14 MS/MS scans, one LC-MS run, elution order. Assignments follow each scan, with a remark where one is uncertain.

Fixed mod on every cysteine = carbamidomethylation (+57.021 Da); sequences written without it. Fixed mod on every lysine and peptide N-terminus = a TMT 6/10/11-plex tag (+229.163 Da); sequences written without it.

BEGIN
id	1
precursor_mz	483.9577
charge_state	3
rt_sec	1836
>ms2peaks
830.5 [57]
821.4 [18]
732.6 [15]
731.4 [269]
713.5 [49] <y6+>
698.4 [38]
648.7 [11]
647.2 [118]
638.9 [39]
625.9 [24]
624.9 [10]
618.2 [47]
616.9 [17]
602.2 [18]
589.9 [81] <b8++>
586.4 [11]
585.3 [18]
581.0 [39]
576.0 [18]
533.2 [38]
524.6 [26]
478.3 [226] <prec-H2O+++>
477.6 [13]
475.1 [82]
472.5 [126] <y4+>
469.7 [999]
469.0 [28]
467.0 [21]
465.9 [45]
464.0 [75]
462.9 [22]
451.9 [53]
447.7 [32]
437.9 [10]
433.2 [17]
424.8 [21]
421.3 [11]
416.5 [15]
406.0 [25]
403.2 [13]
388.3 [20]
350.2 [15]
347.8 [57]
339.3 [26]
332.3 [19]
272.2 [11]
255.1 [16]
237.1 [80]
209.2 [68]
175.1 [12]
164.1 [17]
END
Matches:
1. R[+0.9840]GHRQLSLPR (likely, 80%)
2. another sequence or form (unlikely, 20%)

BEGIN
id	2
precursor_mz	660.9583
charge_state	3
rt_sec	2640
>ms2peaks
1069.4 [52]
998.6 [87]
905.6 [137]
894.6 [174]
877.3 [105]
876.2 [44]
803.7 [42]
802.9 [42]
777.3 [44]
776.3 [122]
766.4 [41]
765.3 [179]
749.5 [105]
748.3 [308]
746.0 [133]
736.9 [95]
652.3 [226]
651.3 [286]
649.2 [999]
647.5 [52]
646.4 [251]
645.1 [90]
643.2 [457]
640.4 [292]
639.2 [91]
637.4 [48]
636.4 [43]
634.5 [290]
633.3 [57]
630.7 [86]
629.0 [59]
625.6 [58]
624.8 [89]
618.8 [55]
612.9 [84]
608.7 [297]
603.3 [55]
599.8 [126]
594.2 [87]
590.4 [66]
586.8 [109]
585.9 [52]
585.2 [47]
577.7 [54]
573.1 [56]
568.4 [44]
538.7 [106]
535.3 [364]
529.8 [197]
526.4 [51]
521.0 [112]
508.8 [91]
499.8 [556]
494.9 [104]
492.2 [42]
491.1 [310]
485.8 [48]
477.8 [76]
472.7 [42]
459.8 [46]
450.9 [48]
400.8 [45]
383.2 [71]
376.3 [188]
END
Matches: unassigned

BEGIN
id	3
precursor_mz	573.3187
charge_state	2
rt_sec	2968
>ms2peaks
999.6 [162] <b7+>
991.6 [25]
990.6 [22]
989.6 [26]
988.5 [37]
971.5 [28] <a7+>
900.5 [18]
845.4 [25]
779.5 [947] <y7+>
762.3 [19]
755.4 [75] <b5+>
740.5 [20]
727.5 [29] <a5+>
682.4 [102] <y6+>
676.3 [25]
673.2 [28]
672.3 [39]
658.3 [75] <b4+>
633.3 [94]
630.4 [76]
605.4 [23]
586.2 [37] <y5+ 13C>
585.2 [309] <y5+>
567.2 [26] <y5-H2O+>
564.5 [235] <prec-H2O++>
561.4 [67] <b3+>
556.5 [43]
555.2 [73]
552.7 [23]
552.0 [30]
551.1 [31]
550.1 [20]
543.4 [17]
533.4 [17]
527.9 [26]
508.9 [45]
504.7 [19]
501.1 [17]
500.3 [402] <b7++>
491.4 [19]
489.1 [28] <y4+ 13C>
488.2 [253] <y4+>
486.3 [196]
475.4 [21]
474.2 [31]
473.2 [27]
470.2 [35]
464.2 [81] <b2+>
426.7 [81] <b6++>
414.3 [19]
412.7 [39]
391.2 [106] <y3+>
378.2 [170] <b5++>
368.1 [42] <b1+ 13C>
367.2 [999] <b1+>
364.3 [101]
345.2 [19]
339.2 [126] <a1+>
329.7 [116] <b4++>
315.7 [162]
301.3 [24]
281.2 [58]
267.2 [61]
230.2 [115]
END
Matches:
1. HPPPPPFQ (confident, 99%)
Order not shown by the fragments: none

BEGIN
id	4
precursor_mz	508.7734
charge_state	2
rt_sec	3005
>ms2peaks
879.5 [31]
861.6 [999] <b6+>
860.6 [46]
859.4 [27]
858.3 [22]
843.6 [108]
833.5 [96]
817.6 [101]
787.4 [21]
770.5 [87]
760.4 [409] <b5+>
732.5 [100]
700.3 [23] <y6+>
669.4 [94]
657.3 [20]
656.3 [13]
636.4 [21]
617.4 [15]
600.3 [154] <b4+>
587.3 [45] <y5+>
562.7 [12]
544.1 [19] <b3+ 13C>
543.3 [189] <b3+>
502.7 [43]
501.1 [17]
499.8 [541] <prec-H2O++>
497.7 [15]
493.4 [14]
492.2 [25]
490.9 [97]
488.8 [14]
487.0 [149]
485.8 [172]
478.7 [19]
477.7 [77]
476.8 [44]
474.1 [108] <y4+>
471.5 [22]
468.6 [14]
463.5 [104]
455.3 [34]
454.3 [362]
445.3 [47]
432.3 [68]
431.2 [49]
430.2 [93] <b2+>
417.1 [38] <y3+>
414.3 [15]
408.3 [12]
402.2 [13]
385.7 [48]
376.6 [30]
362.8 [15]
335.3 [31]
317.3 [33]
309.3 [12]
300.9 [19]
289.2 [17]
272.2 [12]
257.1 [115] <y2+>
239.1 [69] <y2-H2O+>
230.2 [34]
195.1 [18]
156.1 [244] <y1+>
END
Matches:
1. SLLGCTH (confident, 99%)
Order not shown by the fragments: none

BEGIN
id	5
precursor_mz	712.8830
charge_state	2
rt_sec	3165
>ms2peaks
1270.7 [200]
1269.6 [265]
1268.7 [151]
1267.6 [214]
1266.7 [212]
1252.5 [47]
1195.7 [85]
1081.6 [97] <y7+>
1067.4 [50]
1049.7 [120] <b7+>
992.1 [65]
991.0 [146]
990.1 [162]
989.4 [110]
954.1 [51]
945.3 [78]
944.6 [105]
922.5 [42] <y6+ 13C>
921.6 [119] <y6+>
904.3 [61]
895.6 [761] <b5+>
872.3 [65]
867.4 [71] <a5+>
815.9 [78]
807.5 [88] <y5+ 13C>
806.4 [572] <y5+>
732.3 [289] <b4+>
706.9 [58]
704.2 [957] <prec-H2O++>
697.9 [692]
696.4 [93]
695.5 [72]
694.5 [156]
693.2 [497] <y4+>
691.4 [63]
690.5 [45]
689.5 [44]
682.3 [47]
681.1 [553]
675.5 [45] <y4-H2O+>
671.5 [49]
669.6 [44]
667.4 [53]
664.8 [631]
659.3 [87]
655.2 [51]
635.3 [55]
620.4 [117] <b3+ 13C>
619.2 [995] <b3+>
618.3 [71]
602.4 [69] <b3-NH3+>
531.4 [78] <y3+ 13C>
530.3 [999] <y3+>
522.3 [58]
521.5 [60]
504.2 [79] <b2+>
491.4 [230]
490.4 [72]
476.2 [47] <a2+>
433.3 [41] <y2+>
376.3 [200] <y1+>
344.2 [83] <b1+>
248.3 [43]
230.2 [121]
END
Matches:
1. NCDIYPGK (confident, 99%)
Order not shown by the fragments: none

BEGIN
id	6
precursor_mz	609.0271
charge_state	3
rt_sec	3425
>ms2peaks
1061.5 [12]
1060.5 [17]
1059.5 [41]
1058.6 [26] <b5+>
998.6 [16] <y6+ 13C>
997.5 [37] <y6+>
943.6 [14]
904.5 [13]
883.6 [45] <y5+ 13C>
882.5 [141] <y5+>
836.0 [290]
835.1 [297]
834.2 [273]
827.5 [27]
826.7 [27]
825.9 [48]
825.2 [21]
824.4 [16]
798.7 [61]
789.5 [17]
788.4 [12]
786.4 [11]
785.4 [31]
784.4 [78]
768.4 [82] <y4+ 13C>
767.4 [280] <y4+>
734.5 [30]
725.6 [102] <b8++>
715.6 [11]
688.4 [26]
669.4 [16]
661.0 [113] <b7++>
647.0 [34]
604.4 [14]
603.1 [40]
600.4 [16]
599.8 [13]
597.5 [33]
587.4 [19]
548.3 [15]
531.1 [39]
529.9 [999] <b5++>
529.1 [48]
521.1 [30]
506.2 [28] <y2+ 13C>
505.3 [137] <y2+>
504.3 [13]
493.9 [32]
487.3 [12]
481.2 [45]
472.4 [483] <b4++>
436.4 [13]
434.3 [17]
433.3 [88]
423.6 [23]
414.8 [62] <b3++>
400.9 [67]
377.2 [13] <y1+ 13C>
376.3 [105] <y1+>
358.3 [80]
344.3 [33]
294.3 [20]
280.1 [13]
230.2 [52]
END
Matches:
1. KQIN[+0.9840]DYVEK (confident, 99%)
Order not shown by the fragments: K1-I3, Y6-V7

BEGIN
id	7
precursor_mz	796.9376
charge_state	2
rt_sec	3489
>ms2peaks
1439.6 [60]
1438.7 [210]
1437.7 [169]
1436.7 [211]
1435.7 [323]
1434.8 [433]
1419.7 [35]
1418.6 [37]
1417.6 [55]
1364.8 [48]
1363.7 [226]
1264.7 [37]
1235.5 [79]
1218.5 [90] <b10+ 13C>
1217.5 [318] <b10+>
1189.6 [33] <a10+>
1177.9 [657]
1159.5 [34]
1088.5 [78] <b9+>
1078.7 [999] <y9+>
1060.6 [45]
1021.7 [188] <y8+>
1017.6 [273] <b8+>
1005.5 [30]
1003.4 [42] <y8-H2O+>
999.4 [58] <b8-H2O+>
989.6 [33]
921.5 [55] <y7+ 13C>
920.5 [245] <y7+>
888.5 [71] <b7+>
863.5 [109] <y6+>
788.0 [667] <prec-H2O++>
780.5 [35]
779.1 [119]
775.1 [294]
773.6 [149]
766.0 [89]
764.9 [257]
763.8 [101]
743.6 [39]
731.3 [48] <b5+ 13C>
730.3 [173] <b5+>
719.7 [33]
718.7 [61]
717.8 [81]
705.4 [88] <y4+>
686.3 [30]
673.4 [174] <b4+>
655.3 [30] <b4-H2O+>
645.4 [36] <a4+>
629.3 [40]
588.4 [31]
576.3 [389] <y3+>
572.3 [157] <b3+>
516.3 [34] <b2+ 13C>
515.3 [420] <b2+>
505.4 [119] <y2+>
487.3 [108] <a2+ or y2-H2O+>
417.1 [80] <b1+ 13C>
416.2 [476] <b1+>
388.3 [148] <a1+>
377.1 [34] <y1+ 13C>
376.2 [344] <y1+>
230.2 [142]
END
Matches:
1. WVGTGASEAEK (confident, 99%)
Order not shown by the fragments: A6-S7

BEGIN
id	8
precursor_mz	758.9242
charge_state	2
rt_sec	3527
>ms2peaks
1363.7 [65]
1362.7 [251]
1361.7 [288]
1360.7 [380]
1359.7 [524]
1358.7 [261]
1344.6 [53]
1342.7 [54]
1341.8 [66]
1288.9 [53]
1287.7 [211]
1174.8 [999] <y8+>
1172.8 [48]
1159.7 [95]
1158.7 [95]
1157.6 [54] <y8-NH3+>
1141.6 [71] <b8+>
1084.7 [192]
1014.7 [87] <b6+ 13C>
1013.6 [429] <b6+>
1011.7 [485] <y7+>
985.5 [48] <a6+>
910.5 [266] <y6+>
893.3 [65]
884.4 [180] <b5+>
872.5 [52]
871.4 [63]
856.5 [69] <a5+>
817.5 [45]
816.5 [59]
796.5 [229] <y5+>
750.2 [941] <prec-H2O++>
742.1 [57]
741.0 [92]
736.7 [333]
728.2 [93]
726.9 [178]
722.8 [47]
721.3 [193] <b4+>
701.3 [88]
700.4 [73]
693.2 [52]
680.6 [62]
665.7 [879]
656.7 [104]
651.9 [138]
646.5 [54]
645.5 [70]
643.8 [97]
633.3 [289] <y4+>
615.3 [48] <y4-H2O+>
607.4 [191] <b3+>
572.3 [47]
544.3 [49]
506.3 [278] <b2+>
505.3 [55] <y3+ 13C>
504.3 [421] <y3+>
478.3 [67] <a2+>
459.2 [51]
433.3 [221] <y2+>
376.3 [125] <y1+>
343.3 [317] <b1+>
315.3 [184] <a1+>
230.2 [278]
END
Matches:
1. IYTNYEAGK (confident, 99%)
Order not shown by the fragments: none

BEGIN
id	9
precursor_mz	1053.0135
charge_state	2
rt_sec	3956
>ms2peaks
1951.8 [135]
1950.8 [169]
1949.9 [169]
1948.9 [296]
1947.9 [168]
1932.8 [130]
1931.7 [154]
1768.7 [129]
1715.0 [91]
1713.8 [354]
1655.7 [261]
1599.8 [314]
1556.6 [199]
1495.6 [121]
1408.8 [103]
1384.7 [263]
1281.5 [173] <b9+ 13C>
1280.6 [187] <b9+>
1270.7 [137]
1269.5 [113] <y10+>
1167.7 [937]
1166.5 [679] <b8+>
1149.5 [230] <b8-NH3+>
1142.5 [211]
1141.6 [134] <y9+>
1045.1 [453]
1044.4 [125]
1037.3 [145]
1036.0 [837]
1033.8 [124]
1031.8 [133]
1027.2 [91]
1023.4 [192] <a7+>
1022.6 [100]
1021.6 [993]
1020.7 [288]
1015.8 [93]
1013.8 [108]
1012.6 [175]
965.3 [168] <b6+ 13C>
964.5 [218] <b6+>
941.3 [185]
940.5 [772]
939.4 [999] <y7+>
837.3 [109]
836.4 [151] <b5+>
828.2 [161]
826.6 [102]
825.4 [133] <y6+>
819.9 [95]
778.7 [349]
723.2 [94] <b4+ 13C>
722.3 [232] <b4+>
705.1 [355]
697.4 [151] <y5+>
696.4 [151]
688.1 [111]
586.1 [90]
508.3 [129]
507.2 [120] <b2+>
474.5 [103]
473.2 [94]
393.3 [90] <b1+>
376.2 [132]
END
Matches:
1. YNSQNQSN[+0.9840]NQFVLYR (confident, 98%)
Order not shown by the fragments: S3-Q4, S7-N8, F11-R15

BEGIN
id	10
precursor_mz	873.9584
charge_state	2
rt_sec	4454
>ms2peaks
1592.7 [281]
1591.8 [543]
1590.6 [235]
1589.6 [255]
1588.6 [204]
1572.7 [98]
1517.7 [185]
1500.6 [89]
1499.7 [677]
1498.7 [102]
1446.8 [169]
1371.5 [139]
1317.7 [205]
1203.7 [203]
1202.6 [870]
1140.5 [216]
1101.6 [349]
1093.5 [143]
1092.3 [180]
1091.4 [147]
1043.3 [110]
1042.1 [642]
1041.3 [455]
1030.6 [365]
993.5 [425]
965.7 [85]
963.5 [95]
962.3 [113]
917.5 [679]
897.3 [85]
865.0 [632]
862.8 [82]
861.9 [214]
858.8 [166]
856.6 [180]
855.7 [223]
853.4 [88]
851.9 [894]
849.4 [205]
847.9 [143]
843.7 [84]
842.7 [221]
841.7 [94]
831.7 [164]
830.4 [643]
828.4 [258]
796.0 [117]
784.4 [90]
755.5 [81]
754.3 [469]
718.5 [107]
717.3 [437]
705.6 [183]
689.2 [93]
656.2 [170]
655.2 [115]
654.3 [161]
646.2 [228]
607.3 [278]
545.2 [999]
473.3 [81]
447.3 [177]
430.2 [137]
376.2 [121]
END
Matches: unknown

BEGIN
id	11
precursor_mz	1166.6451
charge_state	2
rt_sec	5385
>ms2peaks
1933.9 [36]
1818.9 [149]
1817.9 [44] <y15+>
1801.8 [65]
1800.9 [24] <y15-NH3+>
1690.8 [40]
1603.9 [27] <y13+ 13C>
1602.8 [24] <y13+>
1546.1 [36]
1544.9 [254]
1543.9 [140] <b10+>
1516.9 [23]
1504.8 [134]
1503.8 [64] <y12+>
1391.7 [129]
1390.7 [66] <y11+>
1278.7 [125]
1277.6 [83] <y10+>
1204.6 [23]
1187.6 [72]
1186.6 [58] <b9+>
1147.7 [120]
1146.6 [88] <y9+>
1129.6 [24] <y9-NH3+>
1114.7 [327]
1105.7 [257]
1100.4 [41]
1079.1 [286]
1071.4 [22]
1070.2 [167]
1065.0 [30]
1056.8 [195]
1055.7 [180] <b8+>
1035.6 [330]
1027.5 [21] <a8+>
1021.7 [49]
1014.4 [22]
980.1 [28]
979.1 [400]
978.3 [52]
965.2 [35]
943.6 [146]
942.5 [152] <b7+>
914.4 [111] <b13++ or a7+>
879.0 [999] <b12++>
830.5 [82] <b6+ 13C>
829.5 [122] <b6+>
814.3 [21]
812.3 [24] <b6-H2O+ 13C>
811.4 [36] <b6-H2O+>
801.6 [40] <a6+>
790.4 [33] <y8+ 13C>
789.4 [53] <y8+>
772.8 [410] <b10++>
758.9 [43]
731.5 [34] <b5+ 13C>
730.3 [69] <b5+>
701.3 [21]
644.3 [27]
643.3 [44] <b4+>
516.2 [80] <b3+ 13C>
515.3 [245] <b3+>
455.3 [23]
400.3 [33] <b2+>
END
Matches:
1. AVDQSVLLMKPDAELSAS (confident, 99%)
Order not shown by the fragments: A1-V2, P11-D12, A13-S18

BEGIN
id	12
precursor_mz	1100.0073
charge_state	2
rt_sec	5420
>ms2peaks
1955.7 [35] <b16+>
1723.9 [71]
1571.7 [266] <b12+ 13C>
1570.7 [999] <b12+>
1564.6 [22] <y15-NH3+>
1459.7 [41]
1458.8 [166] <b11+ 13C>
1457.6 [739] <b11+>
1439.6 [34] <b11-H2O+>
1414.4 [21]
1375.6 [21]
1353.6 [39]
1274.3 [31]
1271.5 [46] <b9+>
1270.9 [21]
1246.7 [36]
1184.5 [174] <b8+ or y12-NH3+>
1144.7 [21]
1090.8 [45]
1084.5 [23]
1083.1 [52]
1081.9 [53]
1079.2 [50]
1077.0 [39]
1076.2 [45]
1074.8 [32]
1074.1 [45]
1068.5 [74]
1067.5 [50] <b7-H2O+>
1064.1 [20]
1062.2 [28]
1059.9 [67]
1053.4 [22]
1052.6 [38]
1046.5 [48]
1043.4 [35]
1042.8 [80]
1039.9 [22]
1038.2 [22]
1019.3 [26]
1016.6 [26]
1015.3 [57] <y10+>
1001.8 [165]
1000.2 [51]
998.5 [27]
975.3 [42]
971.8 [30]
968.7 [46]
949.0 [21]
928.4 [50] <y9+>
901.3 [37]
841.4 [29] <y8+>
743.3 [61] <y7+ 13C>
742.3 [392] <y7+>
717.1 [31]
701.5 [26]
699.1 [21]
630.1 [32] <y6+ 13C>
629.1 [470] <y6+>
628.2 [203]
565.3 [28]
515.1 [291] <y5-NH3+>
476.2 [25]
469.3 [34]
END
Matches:
1. DLCGCYSVSSVLPGCAQP (probable, 90%)
Order not shown by the fragments: D1-V8, P13-A16, Q17-P18

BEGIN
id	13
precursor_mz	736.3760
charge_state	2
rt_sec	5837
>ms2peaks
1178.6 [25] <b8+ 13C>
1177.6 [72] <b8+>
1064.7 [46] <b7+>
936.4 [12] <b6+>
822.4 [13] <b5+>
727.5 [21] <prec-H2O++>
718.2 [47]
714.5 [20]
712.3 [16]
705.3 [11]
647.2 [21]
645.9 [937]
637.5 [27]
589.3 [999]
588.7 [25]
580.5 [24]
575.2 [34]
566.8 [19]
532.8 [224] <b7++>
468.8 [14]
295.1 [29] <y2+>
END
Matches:
1. VEGCFNQLLY (probable, 90%)
Order not shown by the fragments: V1-F5, L9-Y10

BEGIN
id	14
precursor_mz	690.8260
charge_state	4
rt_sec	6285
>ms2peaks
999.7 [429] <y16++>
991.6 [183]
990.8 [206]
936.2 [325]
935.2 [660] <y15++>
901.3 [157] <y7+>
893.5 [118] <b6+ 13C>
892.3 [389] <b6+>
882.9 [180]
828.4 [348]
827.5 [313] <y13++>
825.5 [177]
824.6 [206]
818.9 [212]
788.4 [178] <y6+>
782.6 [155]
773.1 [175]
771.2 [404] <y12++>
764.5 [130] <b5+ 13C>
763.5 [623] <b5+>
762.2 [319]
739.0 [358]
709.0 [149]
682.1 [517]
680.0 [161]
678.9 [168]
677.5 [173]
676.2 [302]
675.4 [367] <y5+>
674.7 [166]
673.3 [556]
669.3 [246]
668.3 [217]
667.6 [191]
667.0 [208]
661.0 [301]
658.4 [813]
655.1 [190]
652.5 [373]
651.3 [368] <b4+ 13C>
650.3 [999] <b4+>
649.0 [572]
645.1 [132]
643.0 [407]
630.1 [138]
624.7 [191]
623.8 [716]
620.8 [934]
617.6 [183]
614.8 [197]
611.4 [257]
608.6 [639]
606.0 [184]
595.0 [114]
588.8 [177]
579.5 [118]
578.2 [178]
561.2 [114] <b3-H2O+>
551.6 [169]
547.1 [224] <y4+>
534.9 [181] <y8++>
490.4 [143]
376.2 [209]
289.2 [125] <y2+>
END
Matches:
1. DFSALESQLQDTQELLQEENR, carrying a calcium ion in place of two protons (+37.947 Da) at an undetermined site (probable, 90%)

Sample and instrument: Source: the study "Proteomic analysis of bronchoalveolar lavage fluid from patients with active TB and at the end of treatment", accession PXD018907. Sample organism: Homo sapiens. Conditions of this sample: material: bronchoalveolar lavage fluid supernatant; mixed groups: active TB pretreatment and end of treatment in one TMT set; extract: albumin and IgG depleted, C18 StageTip fractionated peptides; fraction: fraction 4. Proteins were proteolysed with trypsin. Mass spectrometer Orbitrap Fusion Lumos, fragmentation CID. Fragments were measured at unit resolution, so match them within 0.5 m/z.